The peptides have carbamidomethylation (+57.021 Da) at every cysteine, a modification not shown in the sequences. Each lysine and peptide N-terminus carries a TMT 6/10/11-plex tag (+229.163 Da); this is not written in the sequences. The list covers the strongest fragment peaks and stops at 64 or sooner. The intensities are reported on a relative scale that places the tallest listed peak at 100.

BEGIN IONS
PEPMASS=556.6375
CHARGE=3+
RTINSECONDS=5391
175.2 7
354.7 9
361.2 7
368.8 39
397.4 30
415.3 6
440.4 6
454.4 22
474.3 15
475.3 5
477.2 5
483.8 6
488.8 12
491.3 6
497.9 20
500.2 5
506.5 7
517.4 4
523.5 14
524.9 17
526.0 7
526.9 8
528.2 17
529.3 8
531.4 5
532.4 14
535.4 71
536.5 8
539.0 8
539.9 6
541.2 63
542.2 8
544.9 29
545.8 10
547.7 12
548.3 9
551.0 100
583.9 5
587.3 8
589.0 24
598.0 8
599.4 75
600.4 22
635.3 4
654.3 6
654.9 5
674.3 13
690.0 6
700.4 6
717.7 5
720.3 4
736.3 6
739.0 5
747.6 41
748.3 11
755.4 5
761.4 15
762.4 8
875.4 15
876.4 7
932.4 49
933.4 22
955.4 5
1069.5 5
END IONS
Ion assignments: y1 175.2, y3 361.2, b5^2 368.8, b6^2 397.4, b2 415.3, b7^2 454.4, y4 474.3, y4 isotope 475.3, b8-H2O^2 488.8, b8^2 497.9, b3 528.2, b3 isotope 529.3, b9-H2O^2 532.4, y10^2 535.4, b9^2 541.2, p-H2O^3 551.0, y5 587.3, b10-H2O^2 589.0, b10^2 598.0, b4 599.4, b4 isotope 600.4, b11^2 654.3, y6 674.3, b12^2 690.0, b5 736.3, b13^2 747.6, y7 761.4, y7 isotope 762.4, y8 875.4, y8 isotope 876.4, y9 932.4, y9 isotope 933.4, y10 1069.5
Top candidate: ANIAHGNSSIIADR
Confidence: very strong
Elemental formula: C67[13C]4H119N22[15N]O23; Theoretical neutral mass: 1666.8954 Da; Precursor error: -2.8 ppm; Backbone bonds with an ion: 12 of 13; Organism: Rattus norvegicus; Residues whose order the peaks leave open: A1-N2

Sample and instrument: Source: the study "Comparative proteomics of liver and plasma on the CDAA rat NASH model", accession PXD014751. Species: Rattus norvegicus. The sample: strain: Han Wistar (RjHan:WI); time: 12 weeks on diet; diet: CDAA and CSAA animals mixed in one TMT plex. The digestion used trypsin. The instrument in this experiment was Orbitrap Fusion Lumos; ions were fragmented by CID. Fragment m/z values are accurate only to about 0.5.